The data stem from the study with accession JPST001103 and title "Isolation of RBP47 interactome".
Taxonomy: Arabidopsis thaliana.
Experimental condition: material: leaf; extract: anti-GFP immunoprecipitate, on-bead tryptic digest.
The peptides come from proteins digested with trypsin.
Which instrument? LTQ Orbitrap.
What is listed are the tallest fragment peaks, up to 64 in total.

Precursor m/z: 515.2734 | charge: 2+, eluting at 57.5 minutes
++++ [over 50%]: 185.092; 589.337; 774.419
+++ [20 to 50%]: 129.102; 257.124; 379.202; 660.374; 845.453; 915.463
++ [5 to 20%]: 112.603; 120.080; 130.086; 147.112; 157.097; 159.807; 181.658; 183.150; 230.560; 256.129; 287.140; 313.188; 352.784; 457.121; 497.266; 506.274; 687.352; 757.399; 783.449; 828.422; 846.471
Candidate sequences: {"(ac)-AAANAPITMK": "99%"}
Modifications: acetylation on the N-terminus | Calculated mass: 1028.5325 Da | Backbone bonds with an ion: 6 of 9 | Protein match: Clathrin heavy chain 2 (CHC2, Q0WLB5) | Protein's organism: Arabidopsis thaliana | Neutral mass: 1028.532 Da
Ions assigned: [(129.102, "y1-18"), (130.086, "y1-17"), (147.112, "y1"), (157.097, "a2"), (185.092, "b2"), (256.129, "b3"), (257.124, "int. AAN"), (379.202, "y3"), (589.337, "y5"), (660.374, "y6"), (774.419, "y7"), (828.422, "y8-17"), (845.453, "y8")]